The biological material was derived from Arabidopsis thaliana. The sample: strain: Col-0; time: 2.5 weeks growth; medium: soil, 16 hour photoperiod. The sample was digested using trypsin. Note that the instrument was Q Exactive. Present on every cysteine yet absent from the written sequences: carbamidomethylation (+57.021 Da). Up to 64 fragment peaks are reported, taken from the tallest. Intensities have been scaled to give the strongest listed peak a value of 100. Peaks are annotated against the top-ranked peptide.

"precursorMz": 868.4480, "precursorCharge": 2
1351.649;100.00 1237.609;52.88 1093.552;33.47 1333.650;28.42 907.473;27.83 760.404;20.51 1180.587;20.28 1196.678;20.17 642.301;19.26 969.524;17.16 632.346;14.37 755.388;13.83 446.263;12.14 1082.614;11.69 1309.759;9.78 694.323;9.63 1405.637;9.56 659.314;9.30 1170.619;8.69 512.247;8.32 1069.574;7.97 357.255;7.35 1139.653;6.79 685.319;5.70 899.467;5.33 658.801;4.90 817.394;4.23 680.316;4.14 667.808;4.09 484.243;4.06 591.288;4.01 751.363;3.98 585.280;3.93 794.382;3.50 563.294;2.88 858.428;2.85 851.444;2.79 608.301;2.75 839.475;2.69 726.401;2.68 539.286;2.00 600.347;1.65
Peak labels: 446.263 is y4, 539.286 is b6-NH3, 632.346 is y5, 760.404 is y7, 907.473 is y8, 1093.552 is y9, 1180.587 is y10, 1237.609 is y11, 1333.650 is y12-H2O, 1351.649 is y12
Proposed sequence: LSAINGSWFGAWGLEK 99%
Molecular formula: C82H118N20O22; Calculated monoisotopic mass: 1734.8730 Da; Intensity explained: 58%; Backbone bonds with an ion: 8 of 15; Neutral mass: 1734.881 Da